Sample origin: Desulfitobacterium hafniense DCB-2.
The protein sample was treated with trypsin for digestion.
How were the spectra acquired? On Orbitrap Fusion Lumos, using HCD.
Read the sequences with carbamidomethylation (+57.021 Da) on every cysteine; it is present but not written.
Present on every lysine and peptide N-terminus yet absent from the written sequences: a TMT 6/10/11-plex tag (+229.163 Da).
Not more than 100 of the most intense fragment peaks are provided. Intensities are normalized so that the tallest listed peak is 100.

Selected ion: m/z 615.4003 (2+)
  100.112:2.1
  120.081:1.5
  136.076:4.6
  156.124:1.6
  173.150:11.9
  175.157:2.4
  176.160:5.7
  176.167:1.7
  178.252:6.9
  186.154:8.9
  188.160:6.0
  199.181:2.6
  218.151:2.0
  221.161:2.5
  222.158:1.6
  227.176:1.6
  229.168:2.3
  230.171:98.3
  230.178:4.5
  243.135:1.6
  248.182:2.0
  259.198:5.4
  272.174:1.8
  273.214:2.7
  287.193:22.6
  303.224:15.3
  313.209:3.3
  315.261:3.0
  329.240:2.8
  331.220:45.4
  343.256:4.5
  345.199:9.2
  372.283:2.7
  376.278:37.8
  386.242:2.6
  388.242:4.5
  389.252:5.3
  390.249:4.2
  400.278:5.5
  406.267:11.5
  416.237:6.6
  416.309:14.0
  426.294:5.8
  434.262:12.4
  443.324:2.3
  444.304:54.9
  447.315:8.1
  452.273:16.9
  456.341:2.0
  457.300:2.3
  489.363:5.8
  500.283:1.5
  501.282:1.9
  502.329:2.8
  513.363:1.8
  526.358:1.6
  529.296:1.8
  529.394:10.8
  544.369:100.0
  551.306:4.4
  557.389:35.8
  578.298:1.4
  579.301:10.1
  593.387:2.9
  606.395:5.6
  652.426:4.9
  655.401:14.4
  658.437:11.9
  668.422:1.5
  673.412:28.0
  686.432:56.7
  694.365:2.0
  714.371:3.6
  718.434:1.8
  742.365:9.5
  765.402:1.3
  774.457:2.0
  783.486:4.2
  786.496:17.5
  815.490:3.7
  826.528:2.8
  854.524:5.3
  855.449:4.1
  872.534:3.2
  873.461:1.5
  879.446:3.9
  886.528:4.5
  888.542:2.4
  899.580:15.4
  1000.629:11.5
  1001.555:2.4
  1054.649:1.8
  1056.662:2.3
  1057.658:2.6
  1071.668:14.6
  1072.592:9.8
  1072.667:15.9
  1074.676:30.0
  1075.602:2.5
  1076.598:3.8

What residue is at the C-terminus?
Lysine [K].

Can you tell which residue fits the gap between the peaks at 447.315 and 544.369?
The residue matching the gap of 97.054 is proline (P), residue mass 97.053.

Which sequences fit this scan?
TLIEPAK
ID confidence: high, 99%
Lower-ranked matches: -

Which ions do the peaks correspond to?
{"y_3": 544.369, "cleaved tag": 230.171, "b_4": 686.432, "b_2": 444.304, "b_1": 331.220, "y_1": 376.278, "b_3": 557.389, "y_4": 673.412, "y_5": 786.496, "y_6": 899.580, "a_1": 303.224, "y_4-H2O": 655.401, "a_2": 416.309, "a_4": 658.437, "a_3": 529.394, "y_2": 447.315, "b_2-H2O": 426.294, "precursor-H2O 2+": 606.395, "b_6": 854.524, "b_5": 783.486, "a_6": 826.528, "LI-CO internal": 199.181, "LI internal": 227.176, "IE internal": 243.135, "y_3-H2O": 526.358, "b_4-H2O": 668.422}

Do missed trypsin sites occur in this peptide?
It has none.

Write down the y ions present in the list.
y1, y2, y3, y4, y5 and y6.

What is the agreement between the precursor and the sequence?
m/z (calc) = 615.3971; error = +5.2 ppm.